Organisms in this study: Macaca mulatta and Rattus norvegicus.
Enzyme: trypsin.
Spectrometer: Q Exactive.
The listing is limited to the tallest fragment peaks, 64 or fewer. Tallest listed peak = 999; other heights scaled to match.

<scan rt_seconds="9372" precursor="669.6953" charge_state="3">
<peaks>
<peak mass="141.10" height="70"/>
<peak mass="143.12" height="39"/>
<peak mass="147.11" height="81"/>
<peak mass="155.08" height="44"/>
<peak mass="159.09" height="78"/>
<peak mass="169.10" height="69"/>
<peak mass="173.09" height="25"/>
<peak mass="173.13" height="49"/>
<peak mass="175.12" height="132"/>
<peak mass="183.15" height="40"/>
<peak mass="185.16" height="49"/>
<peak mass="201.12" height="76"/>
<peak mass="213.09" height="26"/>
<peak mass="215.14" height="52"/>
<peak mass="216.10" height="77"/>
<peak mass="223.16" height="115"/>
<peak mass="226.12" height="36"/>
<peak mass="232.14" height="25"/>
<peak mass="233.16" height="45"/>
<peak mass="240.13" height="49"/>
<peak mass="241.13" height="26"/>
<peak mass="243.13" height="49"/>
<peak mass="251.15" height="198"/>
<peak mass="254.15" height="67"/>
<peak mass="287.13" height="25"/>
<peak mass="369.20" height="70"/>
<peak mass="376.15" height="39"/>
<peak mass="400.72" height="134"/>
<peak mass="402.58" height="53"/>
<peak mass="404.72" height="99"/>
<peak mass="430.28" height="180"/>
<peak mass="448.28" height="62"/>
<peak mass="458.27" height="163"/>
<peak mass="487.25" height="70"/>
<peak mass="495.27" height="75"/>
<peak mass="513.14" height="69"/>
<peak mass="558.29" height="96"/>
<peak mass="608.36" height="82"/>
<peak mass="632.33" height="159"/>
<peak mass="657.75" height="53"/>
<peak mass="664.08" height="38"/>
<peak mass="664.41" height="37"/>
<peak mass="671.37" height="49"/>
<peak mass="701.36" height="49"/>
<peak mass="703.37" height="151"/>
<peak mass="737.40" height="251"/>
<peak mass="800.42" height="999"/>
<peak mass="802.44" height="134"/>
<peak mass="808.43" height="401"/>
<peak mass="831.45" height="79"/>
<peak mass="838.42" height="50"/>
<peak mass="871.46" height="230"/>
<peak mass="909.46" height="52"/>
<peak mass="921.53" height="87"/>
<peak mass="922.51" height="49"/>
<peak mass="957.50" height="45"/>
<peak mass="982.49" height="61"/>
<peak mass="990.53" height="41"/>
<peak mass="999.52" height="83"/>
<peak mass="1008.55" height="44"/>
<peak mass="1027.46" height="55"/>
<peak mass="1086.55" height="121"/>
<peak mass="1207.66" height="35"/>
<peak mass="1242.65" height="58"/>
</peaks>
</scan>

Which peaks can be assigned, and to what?
175.12 = y1 +R, 430.28 = y4 +ALA, 632.33 = y6 +SD, 703.37 = y7 +A, 800.42 = y8 +P, 400.72 = y8++, 871.46 = y9 +A, 999.52 = y10 +Q, 1086.55 = y11 +S, 251.15 = b2 +HL, 495.27 = b4 +PF, 608.36 = b5 +L, 737.40 = b6 +E, 369.20 = b6++, 808.43 = b7 +A, 404.72 = b7++, 921.53 = b8 +L, 1008.55 = b9 +S, 982.49 = y10-NH3, 990.53 = b9-H2O, 223.16 = a2, 141.10 = int(AP-CO), 169.10 = int(AP), 173.13 = int(LS-CO), 201.12 = int(LS), 215.14 = int(LE-CO), 216.10 = int(SQ), 240.13 = int(APA), 243.13 = int(LE), 287.13 = int(SQA), 487.25 = int(PFLE), 558.29 = int(PFLEA)

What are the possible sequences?
HLPFLEALSQAPASDALAR - near certain, 99%

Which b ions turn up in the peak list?
b2, b4, b5, b6, b7, b8 and b9.